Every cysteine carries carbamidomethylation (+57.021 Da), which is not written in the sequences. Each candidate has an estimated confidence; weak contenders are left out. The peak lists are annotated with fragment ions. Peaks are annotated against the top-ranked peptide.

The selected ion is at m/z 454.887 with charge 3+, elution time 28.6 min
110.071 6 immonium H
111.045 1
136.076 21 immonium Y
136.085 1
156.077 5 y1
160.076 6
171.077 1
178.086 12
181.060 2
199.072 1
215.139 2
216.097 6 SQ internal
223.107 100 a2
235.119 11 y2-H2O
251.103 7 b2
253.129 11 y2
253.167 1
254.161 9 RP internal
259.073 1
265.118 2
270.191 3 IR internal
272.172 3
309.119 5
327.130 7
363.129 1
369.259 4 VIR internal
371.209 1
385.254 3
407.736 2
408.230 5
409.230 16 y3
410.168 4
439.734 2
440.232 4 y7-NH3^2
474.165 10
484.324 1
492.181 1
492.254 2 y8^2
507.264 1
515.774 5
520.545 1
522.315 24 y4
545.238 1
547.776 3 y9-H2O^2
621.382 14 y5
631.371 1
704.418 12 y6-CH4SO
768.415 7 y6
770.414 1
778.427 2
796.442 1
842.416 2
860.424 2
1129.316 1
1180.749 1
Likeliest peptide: SYESQM[+15.9949]VIRPH
Est. probability: 99%
Backbone bonds with an ion: 8 of 10
Organism: Homo sapiens
Measured neutral mass: 1361.639 Da
Stretches of unproven order: S1-Y2, S4-Q5

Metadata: Sample from Homo sapiens. MS/MS fragmentation: HCD.